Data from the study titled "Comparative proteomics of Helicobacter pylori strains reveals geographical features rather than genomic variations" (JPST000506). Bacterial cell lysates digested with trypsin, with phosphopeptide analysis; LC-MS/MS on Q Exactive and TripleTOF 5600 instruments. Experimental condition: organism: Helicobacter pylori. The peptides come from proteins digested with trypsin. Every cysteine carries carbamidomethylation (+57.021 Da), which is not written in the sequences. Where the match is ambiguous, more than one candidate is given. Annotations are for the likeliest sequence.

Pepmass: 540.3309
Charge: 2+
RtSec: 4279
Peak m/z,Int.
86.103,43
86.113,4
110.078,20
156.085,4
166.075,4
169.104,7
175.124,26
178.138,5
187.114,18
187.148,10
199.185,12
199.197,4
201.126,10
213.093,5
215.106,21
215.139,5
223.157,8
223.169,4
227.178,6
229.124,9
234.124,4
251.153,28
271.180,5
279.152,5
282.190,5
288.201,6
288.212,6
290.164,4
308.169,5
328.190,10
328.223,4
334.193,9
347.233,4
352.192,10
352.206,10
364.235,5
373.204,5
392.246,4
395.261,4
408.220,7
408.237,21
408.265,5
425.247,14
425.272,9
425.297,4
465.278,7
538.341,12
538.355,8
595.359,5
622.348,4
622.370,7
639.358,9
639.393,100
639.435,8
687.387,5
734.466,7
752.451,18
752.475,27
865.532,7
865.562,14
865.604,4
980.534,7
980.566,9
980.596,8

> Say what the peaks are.
175.124 y1, 187.114 a2, 187.148 internal-IT-28, 199.185 internal-LI-28, 215.106 b2, 215.139 internal-IT, 223.157 internal-IH-28, 227.178 internal-LI, 251.153 internal-IH, 271.180 y2-17, 288.201 y2, 328.190 b3, 328.223 internal-LIT, 364.235 internal-IHL, 408.237 y3-17, 425.272 y3, 465.278 internal-ITIH, 538.341 y4, 622.370 y5-17, 639.393 y5, 734.466 y6-18, 752.475 y6, 865.562 y7, 980.596 y8

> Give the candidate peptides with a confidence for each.
VDLITIHLR
Estimated confidence: very high, 99%

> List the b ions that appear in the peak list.
b2 and b3.

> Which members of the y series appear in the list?
y1, y2, y3, y4, y5, y6, y7 and y8.